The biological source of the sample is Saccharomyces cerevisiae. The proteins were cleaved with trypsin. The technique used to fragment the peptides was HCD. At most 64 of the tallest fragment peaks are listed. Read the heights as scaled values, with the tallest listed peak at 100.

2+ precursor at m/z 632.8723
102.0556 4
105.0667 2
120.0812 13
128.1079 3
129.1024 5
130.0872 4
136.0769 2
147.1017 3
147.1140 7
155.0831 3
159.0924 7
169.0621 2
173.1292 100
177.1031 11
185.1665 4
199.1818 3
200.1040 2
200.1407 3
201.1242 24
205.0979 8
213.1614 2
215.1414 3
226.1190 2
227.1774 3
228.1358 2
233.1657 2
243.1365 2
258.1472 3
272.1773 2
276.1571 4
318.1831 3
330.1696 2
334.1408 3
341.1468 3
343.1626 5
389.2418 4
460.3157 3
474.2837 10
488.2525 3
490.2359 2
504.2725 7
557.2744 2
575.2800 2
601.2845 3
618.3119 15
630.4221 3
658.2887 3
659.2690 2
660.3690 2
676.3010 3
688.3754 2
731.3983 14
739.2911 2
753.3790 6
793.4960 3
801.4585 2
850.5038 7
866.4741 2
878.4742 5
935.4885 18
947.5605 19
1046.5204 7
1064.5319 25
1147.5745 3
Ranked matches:
1. GFIPGYGISLLK (99%)
Modifications: none | Elemental formula: C62H97N13O15 | Calculated monoisotopic mass: 1263.7227 Da | Backbone bonds with an ion: 6 of 11 | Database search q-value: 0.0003 | Source protein: Mitochondrial chaperone TCM62 (TCM62, P38228) | Position in protein: 442-453 | Protein's organism: Saccharomyces cerevisiae | Residues the ladder does not order: G1-F2, G5-Y6, G7-I8, S9-L11
Identified fragments: 947.5605 y9; 120.0812 Imm-F; 177.1031 a2; 474.2837 y9²⁺; 205.0979 b2; 850.5038 y8; 147.1140 y1; 129.1024 y1-H2O; 130.0872 y1-NH3; 258.1472 GIS internal; 460.3157 y4; 488.2525 PGYGI internal; 630.4221 y6; 318.1831 b3; 136.0769 Imm-Y
Apparently also in the isolation window: SIEGFLNDLEK (2+), giving 201.1242 b2; 276.1571 y2; 330.1696 b3; 389.2418 y3; 504.2725 y4; 618.3119 y5; 731.3983 y6; 935.4885 y8; 1064.5319 y9